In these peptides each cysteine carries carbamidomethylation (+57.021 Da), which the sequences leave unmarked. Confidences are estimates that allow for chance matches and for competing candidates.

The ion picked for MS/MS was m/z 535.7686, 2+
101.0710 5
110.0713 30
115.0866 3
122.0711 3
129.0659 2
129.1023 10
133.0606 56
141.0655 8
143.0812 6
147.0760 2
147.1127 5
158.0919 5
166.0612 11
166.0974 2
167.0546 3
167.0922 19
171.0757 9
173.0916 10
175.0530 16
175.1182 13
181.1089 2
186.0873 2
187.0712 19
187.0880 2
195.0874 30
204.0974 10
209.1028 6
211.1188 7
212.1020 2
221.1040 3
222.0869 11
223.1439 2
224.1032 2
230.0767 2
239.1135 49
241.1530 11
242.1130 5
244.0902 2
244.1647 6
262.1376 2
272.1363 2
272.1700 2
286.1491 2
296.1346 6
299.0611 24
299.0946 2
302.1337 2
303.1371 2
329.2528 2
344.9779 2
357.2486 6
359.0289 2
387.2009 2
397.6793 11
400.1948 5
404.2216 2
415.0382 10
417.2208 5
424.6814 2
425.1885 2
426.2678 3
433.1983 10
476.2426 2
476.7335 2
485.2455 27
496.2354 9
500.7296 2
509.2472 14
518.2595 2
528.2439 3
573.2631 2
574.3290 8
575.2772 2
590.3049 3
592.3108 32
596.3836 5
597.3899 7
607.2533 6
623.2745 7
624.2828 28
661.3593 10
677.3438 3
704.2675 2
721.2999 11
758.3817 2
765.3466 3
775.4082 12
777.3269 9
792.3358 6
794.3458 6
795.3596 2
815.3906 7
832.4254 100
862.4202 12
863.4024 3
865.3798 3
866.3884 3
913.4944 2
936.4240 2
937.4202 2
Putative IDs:
  THGNSGLTQR | very strong, 99%
Monoisotopic mass: 1069.5265 Da
Intensity explained: 33%
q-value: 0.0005
Observed mass: 1069.523 Da
Interpreted peaks:
101.07	Q immonium
110.07	H immonium
158.09	y1-NH3
175.12	y1
211.12	a2
221.10	b2-H2O
239.11	b2
286.15	y2-NH3
296.13	b3
387.20	y3-NH3
404.22	y3
476.24	y9-H2O^2+
476.73	y9-NH3^2+
485.25	y9^2+
574.33	y5
661.36	y6
758.38	y7-NH3
775.41	y7
832.43	y8

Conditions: Peptides were generated by digestion with trypsin. Spectra were acquired on Q Exactive.